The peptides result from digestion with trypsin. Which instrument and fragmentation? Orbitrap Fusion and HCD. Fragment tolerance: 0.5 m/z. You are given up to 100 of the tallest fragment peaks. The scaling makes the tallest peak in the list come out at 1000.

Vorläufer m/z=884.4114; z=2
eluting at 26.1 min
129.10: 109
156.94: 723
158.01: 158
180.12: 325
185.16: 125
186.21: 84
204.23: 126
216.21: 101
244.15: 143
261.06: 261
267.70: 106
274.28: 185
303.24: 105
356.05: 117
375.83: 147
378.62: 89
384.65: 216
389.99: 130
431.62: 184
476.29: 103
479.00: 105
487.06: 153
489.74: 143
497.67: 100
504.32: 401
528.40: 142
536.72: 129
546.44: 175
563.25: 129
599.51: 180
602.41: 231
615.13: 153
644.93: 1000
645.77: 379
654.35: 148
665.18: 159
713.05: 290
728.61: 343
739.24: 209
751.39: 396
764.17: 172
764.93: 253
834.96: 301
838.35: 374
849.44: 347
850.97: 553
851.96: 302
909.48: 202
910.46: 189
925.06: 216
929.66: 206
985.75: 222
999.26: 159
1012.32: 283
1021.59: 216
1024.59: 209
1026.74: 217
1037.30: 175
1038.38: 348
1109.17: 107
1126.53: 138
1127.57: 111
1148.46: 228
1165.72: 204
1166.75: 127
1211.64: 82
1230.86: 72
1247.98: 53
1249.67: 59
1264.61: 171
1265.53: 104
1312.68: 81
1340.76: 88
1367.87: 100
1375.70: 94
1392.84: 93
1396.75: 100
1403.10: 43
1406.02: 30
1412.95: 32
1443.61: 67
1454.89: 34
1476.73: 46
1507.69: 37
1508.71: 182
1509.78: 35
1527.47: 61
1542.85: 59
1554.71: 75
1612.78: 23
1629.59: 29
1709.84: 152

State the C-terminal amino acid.
Residue: lysine (K).

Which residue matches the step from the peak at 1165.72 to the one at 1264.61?
The two peaks differ by 98.89; this matches valine (V), residue mass 99.07.

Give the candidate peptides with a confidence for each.
IM(ox)DQVQQASSTSSGANK, probability 0.99

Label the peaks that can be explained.
129.10: y1-H2O, 244.15: y2-NH3 or b2-NH3, 261.06: b2 or y2, 476.29: y5, 487.06: b4-NH3, 504.32: b4, 563.25: y6, 751.39: y8, 838.35: y9, 909.48: y10, 1037.30: y11, 1148.46: y12-NH3, 1165.72: y12, 1166.75: y12 isotope, 1264.61: y13, 1265.53: y13 isotope, 1375.70: y14-NH3, 1392.84: y14

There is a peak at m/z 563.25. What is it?
The peak at m/z 563.25 comes from y6, that is, the last 6 residues (SSGANK), charge 1+.

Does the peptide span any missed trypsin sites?
No missed cleavages.

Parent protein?
Adenomatous polyposis coli protein (Apc, Q61315), residues 1744 to 1760.